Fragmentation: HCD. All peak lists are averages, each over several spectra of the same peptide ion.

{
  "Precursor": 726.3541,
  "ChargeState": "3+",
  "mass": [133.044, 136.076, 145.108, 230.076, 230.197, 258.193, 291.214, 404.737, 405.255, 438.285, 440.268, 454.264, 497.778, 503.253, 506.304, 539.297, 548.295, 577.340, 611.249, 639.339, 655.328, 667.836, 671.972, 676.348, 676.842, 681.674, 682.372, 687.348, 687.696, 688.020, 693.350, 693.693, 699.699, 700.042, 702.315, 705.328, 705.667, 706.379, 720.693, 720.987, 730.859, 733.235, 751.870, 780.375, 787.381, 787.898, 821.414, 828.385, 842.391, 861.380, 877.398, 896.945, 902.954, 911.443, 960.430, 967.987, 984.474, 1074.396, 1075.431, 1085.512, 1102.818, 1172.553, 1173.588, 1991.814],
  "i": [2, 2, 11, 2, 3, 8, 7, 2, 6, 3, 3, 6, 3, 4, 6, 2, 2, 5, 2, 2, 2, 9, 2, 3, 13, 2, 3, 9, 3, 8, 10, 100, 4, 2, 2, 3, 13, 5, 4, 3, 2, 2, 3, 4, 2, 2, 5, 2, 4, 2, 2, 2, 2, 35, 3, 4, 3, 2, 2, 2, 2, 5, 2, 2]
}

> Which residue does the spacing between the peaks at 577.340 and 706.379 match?
The interval measures 129.039 and matches glutamate (E), residue mass 129.043.

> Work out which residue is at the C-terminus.
It is lysine (K).

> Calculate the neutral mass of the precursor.
The expression (m/z − 1.00728) × 3 evaluates to 2176.040 Da.

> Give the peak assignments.
291.214  y1+ +K(itraq4)
405.255  y2+ +N
506.304  y3+ +T
577.340  y4+ +A
706.379  y5+ +E
821.414  y6+ +D
984.474  y7+ +Y
1085.512  y8+ +T
1172.553  y9+ +S
960.430  y15++
258.193  b1+ +(itraq4)-I
503.253  b7++
911.443  y15-H3PO4++
454.264  b7-H3PO4++
497.778  b8-H3PO4++
687.348  b11-H3PO4++
751.870  b12-H3PO4++
787.381  b13-H3PO4++
230.197  a1+
693.693  parent-H3PO4+++
136.076  immonium Y
145.108  tag ion

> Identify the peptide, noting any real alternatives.
(itraq4)-IPS(ph)RNNVSTYDEATNK(itraq4), probability 0.99

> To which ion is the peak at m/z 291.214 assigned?
m/z 291.214 is identified as y1+, representing the last residue (K), charge 1+.

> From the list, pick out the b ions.
b1 and b7.

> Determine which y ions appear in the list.
y1, y2, y3, y4, y5, y6, y7, y8, y9 and y15.